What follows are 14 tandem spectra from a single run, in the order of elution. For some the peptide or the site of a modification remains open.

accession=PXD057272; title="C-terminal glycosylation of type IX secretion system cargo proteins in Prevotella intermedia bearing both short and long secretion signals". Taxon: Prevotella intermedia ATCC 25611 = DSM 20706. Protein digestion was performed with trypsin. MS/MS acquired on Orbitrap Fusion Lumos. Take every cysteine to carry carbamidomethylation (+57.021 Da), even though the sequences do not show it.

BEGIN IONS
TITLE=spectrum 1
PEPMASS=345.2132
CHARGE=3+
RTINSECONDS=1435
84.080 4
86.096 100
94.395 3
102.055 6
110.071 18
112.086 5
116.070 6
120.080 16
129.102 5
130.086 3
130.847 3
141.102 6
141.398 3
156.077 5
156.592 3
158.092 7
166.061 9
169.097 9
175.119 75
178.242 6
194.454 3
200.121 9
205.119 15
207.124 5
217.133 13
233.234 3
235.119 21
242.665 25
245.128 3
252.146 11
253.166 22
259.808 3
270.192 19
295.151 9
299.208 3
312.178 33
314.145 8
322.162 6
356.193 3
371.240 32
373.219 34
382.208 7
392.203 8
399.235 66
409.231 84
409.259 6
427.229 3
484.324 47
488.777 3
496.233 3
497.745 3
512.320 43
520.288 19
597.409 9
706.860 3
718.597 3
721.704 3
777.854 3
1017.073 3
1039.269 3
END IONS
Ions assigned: 175.12 y1, 312.18 y2, 156.59 y2++, 409.23 y3, 205.12 y3++, 270.19 b2, 399.24 b3, 200.12 b3++, 512.32 b4, 158.09 y1-NH3, 295.15 y2-NH3, 392.20 y3-NH3, 253.17 b2-NH3, 382.21 b3-NH3, 371.24 a3, 484.32 a4, 207.12 int. PH-CO, 235.12 int. PH, 86.10 imm L/I, 102.06 imm E, 110.07 imm H, 112.09 imm R-NH3
Sequence: IRELLPHR
Probability correct: 99%

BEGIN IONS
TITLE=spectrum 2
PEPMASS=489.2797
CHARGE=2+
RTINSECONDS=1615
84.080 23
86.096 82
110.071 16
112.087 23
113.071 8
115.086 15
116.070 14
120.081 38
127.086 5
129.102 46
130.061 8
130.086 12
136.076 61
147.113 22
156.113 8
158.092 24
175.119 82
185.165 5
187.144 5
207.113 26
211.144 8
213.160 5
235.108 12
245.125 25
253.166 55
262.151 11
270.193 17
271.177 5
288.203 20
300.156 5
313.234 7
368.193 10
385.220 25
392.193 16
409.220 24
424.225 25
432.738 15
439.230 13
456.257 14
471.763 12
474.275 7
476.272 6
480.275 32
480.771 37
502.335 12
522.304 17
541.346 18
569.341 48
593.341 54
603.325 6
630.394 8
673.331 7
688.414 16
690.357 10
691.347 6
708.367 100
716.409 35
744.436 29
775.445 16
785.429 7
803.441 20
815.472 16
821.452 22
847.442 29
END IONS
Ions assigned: 175.12 y1, 262.15 y2, 409.22 y3, 522.30 y4, 593.34 y5, 708.37 y6, 432.74 y7++, 270.19 b2, 385.22 b3, 456.26 b4, 569.34 b5, 716.41 b6, 803.44 b7, 158.09 y1-NH3, 245.13 y2-NH3, 392.19 y3-NH3, 690.36 y6-H2O, 691.35 y6-NH3, 847.44 y7-NH3, 424.23 y7-NH3++, 253.17 b2-NH3, 368.19 b3-NH3, 439.23 b4-NH3, 785.43 b7-H2O, 541.35 a5, 688.41 a6, 775.45 a7, 480.28 p-H2O++, 480.77 p-NH3++, 300.16 int. DAI, 86.10 imm L/I, 112.09 imm R-NH3, 120.08 imm F
Sequence: LRDAIFSR
Probability correct: 99%
Taxon: Prevotella intermedia
Likely co-fragmented peptide: YANQTLLR/2 at m/z 489.77, with 235.11 b2, 288.20 y2, 502.34 y4, 630.39 y5, 744.44 y6, 815.47 y7

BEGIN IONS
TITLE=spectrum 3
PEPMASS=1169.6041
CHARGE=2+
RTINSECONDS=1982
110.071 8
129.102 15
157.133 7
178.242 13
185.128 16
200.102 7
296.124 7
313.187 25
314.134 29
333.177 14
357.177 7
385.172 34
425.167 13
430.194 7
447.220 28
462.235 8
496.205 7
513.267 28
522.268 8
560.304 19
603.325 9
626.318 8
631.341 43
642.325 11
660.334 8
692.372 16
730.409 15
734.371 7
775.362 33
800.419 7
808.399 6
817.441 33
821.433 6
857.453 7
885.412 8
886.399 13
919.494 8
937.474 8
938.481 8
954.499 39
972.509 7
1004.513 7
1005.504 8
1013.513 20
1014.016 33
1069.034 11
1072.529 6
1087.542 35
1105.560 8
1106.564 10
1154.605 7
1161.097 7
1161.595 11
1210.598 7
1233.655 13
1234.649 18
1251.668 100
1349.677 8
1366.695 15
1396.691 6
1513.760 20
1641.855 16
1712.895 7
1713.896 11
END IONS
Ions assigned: 333.18 y3, 447.22 y4, 560.30 y5, 631.34 y6, 730.41 y7, 817.44 y8, 954.50 y9, 1251.67 y12, 1366.70 y13, 1513.76 y14, 1641.86 y15, 821.43 y15++, 1712.90 y16, 1013.51 y19++, 185.13 b2, 313.19 b3, 626.32 b6, 972.51 b9, 1087.54 b10, 129.10 y1-H2O, 430.19 y4-NH3, 800.42 y8-NH3, 937.47 y9-NH3, 1233.66 y12-H2O, 1234.65 y12-NH3, 1349.68 y13-NH3, 1004.51 y19-H2O++, 1069.03 y20-NH3++, 157.13 a2, 1161.10 p-NH3++, 200.10 int. AQ, 296.12 int. PTD-H2O, 314.13 int. PTD, 385.17 int. PTDA, 462.24 int. DAKF, 513.27 int. PTDAK, 522.27 int. PSIHS, 660.33 int. PTDAKF, 110.07 imm H, 938.48 y9-NH3 13C, 1014.02 y19++ 13C, 1161.60 p-NH3++ 13C, 1713.90 y16 13C
Sequence: IAQPTDAKFDPSIHSVALNGEK
Probability correct: 99%

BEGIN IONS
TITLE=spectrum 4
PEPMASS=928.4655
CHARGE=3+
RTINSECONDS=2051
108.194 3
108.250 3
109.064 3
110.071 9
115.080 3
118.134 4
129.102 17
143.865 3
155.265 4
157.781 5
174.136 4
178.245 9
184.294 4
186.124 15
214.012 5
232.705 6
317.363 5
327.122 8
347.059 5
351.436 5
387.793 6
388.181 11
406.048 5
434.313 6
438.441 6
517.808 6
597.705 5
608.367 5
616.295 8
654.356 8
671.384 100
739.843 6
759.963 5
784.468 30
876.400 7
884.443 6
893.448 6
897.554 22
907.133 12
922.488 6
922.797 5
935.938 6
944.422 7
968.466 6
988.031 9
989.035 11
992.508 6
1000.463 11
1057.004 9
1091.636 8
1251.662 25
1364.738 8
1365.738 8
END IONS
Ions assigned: 671.38 y7, 784.47 y8, 897.55 y9, 517.81 y10++, 1091.64 y11, 1251.66 y12, 1364.74 y13, 186.12 b2, 388.18 b4, 616.30 b6, 1000.46 b18++, 1057.00 b19++, 654.36 y7-NH3, 907.13 p-CH4SO+++, 922.80 p-NH3+++, 110.07 imm H, 1365.74 y13 13C
Sequence: GKSDDLEGM[Oxidation]KENVICGHLIPAGTGLR
Probability correct: 90%
Taxon: Prevotella intermedia

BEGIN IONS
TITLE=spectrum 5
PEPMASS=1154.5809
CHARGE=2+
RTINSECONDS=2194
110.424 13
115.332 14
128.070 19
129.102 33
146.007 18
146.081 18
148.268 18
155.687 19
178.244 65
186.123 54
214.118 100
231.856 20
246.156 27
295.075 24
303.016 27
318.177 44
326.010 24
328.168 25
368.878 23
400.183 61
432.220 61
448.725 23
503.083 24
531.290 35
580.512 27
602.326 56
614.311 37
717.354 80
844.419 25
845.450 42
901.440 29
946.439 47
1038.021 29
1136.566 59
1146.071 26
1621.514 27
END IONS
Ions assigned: 318.18 y3, 432.22 y4, 531.29 y5, 602.33 y6, 717.35 y7, 845.45 y8, 1136.57 y10, 214.12 b2, 400.18 b4, 614.31 b6, 946.44 b9, 129.10 y1-H2O, 186.12 a2, 1146.07 p-NH3++
Sequence: NVADLTANM[Oxidation]IIYQKDAVNGNK
Probability correct: 99%

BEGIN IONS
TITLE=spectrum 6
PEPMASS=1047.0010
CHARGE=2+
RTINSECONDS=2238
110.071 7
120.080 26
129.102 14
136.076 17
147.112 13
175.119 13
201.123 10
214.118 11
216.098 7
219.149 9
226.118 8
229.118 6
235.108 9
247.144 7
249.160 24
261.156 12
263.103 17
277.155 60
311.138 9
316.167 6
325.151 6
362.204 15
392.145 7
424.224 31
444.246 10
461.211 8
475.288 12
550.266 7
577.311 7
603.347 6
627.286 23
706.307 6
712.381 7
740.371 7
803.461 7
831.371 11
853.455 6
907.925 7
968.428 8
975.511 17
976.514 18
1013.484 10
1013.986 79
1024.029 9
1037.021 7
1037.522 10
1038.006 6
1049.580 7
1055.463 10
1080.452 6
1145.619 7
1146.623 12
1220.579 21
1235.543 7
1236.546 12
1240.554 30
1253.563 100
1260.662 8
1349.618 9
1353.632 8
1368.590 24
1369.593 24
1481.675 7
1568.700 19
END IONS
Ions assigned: 147.11 y1, 550.27 y5, 1240.55 y11, 1353.63 y12, 627.29 b5, 740.37 b6, 853.46 b7, 1049.58 b9, 129.10 y1-H2O, 712.38 a6, 1038.01 p-H2O++, 110.07 imm H, 136.08 imm Y
Sequence: YPQTHLLPVYTDDNTGMK
Probability correct: 90%
Likely co-fragmented peptide: LYFVSIDPTSHNQQGNDR/2 at m/z 1045.99, with 175.12 y1, 277.16 b2, 424.22 b3, 461.21 y4, 831.37 y7, 968.43 y8, 1055.46 y9, 1253.56 y11, 1368.59 y12, 1481.68 y13, 1568.70 y14

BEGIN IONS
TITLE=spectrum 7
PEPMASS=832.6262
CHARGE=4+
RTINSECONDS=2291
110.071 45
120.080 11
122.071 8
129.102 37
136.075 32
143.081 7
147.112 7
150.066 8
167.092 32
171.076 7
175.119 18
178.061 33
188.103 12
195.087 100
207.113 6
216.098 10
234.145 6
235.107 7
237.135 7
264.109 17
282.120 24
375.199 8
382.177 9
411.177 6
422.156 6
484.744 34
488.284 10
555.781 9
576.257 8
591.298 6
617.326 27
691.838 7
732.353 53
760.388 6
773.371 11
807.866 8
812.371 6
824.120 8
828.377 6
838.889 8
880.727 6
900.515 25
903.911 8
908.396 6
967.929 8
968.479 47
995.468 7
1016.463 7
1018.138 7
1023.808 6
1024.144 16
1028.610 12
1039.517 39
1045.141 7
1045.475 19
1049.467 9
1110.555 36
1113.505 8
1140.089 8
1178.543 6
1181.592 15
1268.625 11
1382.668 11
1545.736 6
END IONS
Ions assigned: 175.12 y1, 375.20 y3, 188.10 y3++, 488.28 y4, 617.33 y5, 732.35 y6, 968.48 y8, 484.74 y8++, 1039.52 y9, 1110.56 y10, 555.78 y10++, 1181.59 y11, 591.30 y11++, 1268.63 y12, 1382.67 y13, 691.84 y13++, 1545.74 y14, 773.37 y14++, 838.89 y15++, 967.93 y17++, 1049.47 y18++, 1113.51 y19++, 1045.14 y26+++, 195.09 b2, 282.12 b3, 576.26 b5, 264.11 b3-H2O, 411.18 b4-H2O, 167.09 a2, 828.38 p-NH3++++, 143.08 int. AA, 207.11 int. SF-CO, 235.11 int. SF, 237.14 int. HV, 382.18 int. SFF, 422.16 int. YEE, 110.07 imm H, 120.08 imm F, 136.08 imm Y, 1045.48 y26+++ 13C
Sequence: GHSFFIM[Oxidation]HEKYEEMYNSAAAHVDEIAER
Probability correct: 99%

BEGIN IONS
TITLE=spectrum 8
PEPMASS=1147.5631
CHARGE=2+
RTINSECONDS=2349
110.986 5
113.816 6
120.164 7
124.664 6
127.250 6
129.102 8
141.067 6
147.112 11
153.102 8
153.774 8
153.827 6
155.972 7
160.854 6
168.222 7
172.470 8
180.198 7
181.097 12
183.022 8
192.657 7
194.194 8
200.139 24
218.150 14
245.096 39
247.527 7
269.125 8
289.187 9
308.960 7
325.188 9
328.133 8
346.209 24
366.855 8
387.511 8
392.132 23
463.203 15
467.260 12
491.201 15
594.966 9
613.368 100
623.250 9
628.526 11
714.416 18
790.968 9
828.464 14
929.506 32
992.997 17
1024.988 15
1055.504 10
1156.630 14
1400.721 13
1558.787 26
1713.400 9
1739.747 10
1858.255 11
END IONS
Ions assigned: 147.11 y1, 218.15 y2, 289.19 y3, 346.21 y4, 613.37 y7, 714.42 y8, 828.46 y9, 929.51 y10, 1156.63 y13, 325.19 b3, 129.10 y1-H2O, 200.14 a2, 467.26 int. PGLGAA
Sequence: NLPMMVGTMYGAVTNTPGLGAAK
Probability correct: 90%

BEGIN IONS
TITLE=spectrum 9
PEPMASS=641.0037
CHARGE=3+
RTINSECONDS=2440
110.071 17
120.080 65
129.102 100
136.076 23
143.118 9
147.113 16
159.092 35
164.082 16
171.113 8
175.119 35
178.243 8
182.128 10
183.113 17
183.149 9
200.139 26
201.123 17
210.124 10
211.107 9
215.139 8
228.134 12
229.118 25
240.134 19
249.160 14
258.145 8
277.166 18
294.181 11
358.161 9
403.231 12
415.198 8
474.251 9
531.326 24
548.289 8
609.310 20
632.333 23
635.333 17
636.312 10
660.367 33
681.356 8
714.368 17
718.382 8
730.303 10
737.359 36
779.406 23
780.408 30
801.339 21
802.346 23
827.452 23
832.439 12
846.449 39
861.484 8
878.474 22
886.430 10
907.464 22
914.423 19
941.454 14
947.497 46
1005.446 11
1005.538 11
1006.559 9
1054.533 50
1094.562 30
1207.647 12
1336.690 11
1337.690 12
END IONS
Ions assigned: 175.12 y1, 403.23 y3, 531.33 y4, 660.37 y5, 846.45 y6, 947.50 y7, 474.25 y7++, 1094.56 y8, 1207.65 y9, 1336.69 y10, 718.38 y11++, 832.44 y13++, 258.15 b2, 714.37 b6, 827.45 b7, 240.13 b2-H2O, 635.33 p-NH3+++, 358.16 int. EVE, 548.29 int. LFTW, 120.08 imm F, 159.09 imm W, 1337.69 y10 13C
Sequence: KEVEVELFTWEKLDR
Probability correct: 99%
Taxon: Prevotella intermedia
Likely co-fragmented peptide: ERADEEAIKVFTENLR/3 at m/z 640.66, with 632.33 y5, 730.30 b6, 779.41 y6, 801.34 b7, 878.47 y7, 914.42 b8

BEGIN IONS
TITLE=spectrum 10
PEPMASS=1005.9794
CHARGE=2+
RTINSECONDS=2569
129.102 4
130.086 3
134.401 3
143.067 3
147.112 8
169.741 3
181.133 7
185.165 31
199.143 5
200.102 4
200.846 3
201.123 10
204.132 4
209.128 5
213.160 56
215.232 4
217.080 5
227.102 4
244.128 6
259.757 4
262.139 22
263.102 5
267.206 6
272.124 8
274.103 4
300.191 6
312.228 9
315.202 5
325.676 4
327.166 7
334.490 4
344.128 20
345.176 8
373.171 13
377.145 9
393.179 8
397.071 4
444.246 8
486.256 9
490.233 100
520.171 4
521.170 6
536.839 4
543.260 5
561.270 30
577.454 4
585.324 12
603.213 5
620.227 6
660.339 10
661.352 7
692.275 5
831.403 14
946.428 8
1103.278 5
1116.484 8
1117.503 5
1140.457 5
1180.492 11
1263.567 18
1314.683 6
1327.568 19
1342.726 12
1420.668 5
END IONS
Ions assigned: 147.11 y1, 262.14 y2, 393.18 y3, 490.23 y4, 561.27 y5, 660.34 y6, 831.40 y8, 946.43 y9, 1180.49 y11, 1327.57 y12, 213.16 b2, 312.23 b3, 585.32 b6, 129.10 y1-H2O, 130.09 y1-NH3, 244.13 y2-H2O, 543.26 y5-H2O, 1263.57 y12-CH4SO, 185.17 a2, 199.14 int. VV, 201.12 int. VT, 217.08 int. TD, 272.12 int. DGV, 274.10 int. TDG, 300.19 int. VVT, 344.13 int. PMD, 373.17 int. VTDG
Sequence: IVVTDGVFSM[Oxidation]DGNVAPMDK
Probability correct: 99%
Taxon: Prevotella intermedia

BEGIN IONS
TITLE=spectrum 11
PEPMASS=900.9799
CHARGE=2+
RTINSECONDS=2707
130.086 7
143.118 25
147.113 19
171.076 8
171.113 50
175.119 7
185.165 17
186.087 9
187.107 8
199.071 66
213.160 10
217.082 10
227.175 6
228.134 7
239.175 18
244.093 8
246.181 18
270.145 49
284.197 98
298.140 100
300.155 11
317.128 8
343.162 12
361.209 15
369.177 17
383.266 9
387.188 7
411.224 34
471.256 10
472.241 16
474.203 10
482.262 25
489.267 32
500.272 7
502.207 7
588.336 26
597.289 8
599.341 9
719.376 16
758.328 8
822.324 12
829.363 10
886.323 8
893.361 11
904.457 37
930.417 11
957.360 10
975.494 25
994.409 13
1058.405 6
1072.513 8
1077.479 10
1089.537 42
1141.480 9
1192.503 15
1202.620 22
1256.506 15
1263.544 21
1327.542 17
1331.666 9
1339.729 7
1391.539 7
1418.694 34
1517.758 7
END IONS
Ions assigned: 147.11 y1, 246.18 y2, 361.21 y3, 489.27 y4, 588.34 y5, 719.38 y6, 904.46 y8, 975.49 y9, 1089.54 y10, 1202.62 y11, 1331.67 y12, 1418.69 y13, 1517.76 y14, 171.11 b2, 284.20 b3, 383.27 b4, 599.34 b6, 130.09 y1-NH3, 471.26 y4-H2O, 472.24 y4-NH3, 1072.51 y10-NH3, 143.12 a2, 185.17 int. LV-CO, 186.09 int. NA, 187.11 int. VS, 199.07 int. SE-H2O, 213.16 int. LV, 217.08 int. SE, 227.18 int. IL, 228.13 int. IN, 244.09 int. QD, 317.13 int. GQM, 343.16 int. VQD, 474.20 int. MVQD
Sequence: GILVSEINAGQMVQDVK
Probability correct: 99%

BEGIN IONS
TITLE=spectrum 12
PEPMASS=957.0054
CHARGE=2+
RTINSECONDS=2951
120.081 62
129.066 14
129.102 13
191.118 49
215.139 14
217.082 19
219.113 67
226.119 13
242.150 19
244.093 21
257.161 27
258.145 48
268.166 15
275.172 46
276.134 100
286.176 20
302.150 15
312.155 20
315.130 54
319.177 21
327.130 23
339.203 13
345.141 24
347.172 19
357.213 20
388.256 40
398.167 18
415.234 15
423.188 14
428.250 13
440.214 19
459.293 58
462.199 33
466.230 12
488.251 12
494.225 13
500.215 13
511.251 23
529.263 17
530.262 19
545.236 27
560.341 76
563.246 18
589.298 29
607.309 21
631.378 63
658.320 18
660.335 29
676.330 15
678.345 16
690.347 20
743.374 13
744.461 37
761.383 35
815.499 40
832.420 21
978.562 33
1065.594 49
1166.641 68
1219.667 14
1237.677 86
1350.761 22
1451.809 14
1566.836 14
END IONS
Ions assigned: 275.17 y2, 388.26 y3, 459.29 y4, 560.34 y5, 631.38 y6, 744.46 y7, 815.50 y8, 978.56 y9, 1065.59 y10, 1166.64 y11, 1237.68 y12, 1350.76 y13, 1451.81 y14, 1566.84 y15, 219.11 b2, 276.13 b3, 347.17 b4, 462.20 b5, 563.25 b6, 676.33 b7, 129.10 y1-H2O, 257.16 y2-H2O, 258.15 y2-NH3, 1219.67 y12-H2O, 545.24 b6-H2O, 658.32 b7-H2O, 191.12 a2, 319.18 a4, 129.07 int. AG, 215.14 int. TL, 217.08 int. DT, 242.15 int. IQ, 244.09 int. GAD, 268.17 int. TLA-H2O, 286.18 int. TLA, 315.13 int. AGAD, 345.14 int. GADT, 357.21 int. ALAT, 423.19 int. ATSY, 120.08 imm F
Sequence: FAGADTLATSYALATAIQK
Probability correct: 99%

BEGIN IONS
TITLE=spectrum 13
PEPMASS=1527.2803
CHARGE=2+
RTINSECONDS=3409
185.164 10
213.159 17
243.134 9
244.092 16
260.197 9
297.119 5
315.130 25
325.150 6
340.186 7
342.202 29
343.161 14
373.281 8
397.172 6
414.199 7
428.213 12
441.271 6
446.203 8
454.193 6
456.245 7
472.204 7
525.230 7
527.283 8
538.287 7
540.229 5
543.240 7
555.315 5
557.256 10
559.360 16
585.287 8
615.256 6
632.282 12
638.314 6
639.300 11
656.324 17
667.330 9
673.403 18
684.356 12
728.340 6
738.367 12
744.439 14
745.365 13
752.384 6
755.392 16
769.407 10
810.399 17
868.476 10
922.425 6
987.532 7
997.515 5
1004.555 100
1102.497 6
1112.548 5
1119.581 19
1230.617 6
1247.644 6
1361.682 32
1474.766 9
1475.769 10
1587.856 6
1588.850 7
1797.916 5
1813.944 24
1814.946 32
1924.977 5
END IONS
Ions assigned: 260.20 y2, 373.28 y3, 559.36 y4, 673.40 y5, 744.44 y6, 1004.56 y8, 1119.58 y9, 1247.64 y10, 1361.68 y11, 1474.77 y12, 1587.86 y13, 1813.94 y15, 213.16 b2, 342.20 b3, 441.27 b4, 555.32 b5, 684.36 b6, 755.39 b7, 868.48 b8, 997.52 b9, 1112.55 b10, 987.53 y8-NH3, 1230.62 y10-NH3, 1924.98 y16-NH3, 538.29 b5-NH3, 667.33 b6-NH3, 738.37 b7-NH3, 185.16 a2, 243.13 int. LE, 244.09 int. NE, 297.12 int. NEA-H2O, 315.13 int. NEA, 325.15 int. EVN-H2O, 340.19 int. PEL, 343.16 int. EVN, 414.20 int. VNEA, 428.21 int. NEAL, 446.20 int. PYAN, 456.25 int. LEVN, 472.20 int. EVNE, 632.28 int. PYANW, 745.37 int. PYANWI, 1475.77 y12 13C, 1588.85 y13 13C, 1814.95 y15 13C
Sequence: VLEVNEALEDQPELINQDPYANWILK
Probability correct: 99%
Taxon: Prevotella intermedia

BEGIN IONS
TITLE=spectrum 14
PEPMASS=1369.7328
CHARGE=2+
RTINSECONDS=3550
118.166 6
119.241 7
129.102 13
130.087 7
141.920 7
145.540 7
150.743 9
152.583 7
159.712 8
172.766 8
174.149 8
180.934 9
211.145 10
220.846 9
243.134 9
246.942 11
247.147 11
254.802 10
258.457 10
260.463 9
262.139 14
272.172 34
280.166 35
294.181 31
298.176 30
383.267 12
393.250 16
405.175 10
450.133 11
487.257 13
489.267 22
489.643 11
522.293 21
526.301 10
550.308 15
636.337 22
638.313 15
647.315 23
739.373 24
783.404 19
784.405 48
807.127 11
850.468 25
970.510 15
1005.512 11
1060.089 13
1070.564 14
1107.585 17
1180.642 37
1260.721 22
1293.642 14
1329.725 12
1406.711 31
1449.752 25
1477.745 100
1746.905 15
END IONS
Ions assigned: 294.18 y2, 393.25 y3, 522.29 y4, 850.47 y8, 1260.72 y12, 129.10 y1-H2O, 130.09 y1-NH3
Sequence: QNSRPYLFSNSLAPSIIGASLEVFK
Probability correct: 60%